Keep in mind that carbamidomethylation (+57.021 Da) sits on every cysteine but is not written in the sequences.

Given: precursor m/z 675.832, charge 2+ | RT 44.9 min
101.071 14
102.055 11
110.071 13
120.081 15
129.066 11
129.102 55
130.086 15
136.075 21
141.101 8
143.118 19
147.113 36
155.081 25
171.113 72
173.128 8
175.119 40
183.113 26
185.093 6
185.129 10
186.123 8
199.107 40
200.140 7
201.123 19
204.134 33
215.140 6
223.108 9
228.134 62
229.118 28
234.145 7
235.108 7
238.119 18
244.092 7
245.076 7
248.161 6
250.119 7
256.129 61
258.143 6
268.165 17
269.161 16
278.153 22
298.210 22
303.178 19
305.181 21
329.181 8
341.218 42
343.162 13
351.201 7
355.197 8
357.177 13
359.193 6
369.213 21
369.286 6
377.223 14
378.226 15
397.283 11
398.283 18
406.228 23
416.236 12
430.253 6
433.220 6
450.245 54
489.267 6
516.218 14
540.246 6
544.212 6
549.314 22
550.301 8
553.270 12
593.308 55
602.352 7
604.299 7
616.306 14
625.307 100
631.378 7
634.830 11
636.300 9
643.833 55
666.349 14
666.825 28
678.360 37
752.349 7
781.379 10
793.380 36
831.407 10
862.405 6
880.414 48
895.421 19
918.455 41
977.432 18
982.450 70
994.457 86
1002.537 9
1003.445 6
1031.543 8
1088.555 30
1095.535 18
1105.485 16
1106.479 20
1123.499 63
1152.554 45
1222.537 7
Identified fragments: y1 147.113, y2 204.134, y3 305.181, y4 406.228, y6 666.349, y7 781.379, y8 895.421, y9 982.450, y10 1095.535, y11 1152.554, y12^2+ 625.307, b2 199.107, b3 256.129, b4 369.213, y1-H2O 129.102, y1-NH3 130.086, y2-H2O 186.123, y5-CH4SO 489.267, y6-CH4SO 602.352, y9-CH4SO 918.455, y11-CH4SO 1088.555, y12-CH4SO^2+ 593.308, y12-H2O^2+ 616.306, b3-H2O 238.119, b4-H2O 351.201, a2 171.113, a3 228.134, a4 341.218, p-CH4SO^2+ 643.833, p-H2O^2+ 666.825, GLS internal 258.143, PGL internal 268.165, NDL internal 343.162, PGLS internal 355.197
Assignment: TPGLSNDLM(ox)TTGK (confidence 99%)
Modified residues: oxidation on M9; Intensity explained: 50%; Bonds covered: 11 of 12
Another precursor seems to contribute: GAVENSDEVFQR [z=2] - b2 129.066, y1 175.119, y2 303.178, b4 357.177, y3 450.245, y4 549.314, y5 678.360, y6 793.380, y7 880.414, y8 994.457, y9 1123.499

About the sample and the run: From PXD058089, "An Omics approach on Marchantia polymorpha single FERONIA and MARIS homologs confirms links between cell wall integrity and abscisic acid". The sample derives from Marchantia polymorpha. Sample details: run type: fraction series; material: thallus with rhizoids; pooled conditions: Tak-1, Tak-2, Mpfer-1, Mpmri-1; extract: strong cation exchange fractionation; fraction: SCX fraction 5. Proteins were proteolysed with trypsin. Acquisition: HCD on Q Exactive Plus.